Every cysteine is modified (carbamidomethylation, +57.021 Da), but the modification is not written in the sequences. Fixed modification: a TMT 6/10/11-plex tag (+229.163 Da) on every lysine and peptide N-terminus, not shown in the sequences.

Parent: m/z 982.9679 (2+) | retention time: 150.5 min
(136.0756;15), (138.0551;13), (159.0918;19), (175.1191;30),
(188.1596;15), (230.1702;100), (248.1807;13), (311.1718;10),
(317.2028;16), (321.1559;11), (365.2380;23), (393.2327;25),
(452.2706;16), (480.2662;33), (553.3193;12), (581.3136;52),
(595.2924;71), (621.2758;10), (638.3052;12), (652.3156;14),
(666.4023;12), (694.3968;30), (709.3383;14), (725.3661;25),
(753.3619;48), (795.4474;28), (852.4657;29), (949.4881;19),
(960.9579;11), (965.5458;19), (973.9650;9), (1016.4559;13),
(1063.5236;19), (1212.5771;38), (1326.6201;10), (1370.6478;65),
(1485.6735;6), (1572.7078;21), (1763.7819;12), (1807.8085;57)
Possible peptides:
1. YSDGTPVNYTNWYR: very strong
Chemical formula: C87[13C]4H126N21[15N]O27 | Monoisotopic mass: 1963.9267 Da | Precursor neutral mass: 1963.921 Da
Annotated peaks:
imm. Y 136.0756
imm. W 159.0918
y1 175.1191
whole tag 230.1702
int. PVN 311.1718
y2-NH3 321.1559
a1 365.2380
b1 393.2327
a2 452.2706
b2 480.2662
b3 595.2924
y4-NH3 621.2758
y4 638.3052
b4 652.3156
a5 725.3661
b5 753.3619
b7 949.4881
parent-H2O++ 973.9650
y7 1016.4559
b8 1063.5236
y9 1212.5771
y11 1370.6478
y12 1485.6735
y13 1572.7078

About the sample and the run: The sample analysed here came from Homo sapiens. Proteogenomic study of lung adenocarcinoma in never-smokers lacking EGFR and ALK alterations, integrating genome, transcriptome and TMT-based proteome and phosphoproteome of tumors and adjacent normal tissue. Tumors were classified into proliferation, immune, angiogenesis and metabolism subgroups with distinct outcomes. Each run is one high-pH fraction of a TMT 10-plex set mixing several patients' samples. Digested with trypsin. The measurements used Q Exactive as the mass spectrometer and HCD for fragmentation.